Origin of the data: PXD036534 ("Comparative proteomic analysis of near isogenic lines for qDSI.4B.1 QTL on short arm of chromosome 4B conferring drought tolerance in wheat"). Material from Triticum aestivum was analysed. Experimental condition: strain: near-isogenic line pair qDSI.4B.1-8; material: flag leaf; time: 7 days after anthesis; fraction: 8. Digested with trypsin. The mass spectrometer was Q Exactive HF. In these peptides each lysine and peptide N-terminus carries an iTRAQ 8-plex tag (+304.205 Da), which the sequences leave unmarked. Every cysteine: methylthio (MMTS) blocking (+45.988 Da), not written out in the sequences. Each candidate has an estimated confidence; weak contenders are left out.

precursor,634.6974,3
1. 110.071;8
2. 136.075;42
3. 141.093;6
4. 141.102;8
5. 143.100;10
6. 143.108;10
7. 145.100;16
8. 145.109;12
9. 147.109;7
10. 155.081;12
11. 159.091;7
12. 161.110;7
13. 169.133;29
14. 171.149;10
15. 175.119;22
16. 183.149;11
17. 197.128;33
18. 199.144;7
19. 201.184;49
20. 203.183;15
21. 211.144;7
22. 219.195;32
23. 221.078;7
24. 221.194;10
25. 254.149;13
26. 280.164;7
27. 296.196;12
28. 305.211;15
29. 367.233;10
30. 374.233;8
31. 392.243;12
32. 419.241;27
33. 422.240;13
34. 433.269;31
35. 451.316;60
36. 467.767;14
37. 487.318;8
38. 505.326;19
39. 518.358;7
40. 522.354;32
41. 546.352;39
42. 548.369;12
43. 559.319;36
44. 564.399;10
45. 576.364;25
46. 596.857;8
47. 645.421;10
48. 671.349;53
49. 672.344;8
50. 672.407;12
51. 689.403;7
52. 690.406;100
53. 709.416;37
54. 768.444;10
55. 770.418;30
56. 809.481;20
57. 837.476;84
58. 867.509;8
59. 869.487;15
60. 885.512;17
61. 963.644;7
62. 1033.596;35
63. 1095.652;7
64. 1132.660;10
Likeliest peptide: SLANFPVVVCAK (prob. 0.99)
Share of listed intensity explained: 49% | Backbone bonds with an ion: 10 of 11 | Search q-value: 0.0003 | Precursor neutral mass: 1901.070 Da | Order not shown by the fragments: P6-V7
Assigned peaks: 451.32 is y1, 522.35 is y2, 671.35 is y3, 770.42 is y4, 869.49 is y5, 392.24 is b1, 505.33 is b2, 576.36 is b3, 690.41 is b4, 837.48 is b5, 1033.60 is b7, 1132.66 is b8, 487.32 is b2-H2O, 548.37 is a3, 809.48 is a5, 169.13 is internal-PV-CO, 171.15 is internal-VV-CO, 197.13 is internal-PV, 199.14 is internal-VV, 296.20 is internal-PVV, 305.21 is intact tag